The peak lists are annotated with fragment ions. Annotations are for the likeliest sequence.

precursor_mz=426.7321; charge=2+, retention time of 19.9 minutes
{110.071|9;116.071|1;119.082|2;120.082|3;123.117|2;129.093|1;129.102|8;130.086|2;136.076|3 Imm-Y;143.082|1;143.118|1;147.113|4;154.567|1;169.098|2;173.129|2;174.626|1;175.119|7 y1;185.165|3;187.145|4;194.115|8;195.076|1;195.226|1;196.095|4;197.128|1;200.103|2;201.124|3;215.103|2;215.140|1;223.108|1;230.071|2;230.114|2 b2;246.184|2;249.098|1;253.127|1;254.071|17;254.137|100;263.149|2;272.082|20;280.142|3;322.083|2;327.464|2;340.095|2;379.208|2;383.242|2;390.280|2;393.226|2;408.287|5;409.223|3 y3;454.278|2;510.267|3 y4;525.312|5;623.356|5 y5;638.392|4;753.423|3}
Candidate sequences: {"TQITAYR": "90%"}
Elemental formula: C37H61N11O12 | Explained intensity: 8% | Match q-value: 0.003 | Protein match: ATP-dependent helicase brm (brm, P25439) | Measured neutral mass: 851.450 Da

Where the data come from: The sample material stems from Drosophila melanogaster. The study asks how the ER protein Gore-tex/Osiris23 (Gox) drives nanopore formation in Drosophila olfactory hair cuticle through ER-phagy and endocytosis. Affinity purification mass spectrometry of tagged Gox expressed in S2 cells was used to find interacting proteins, and a PTM analysis mapped Gox ubiquitination sites. The sample: strain: Schneider 2 (S2) cells; material: cultured cells; medium: Sf-900II serum-free medium. Proteins were digested with trypsin.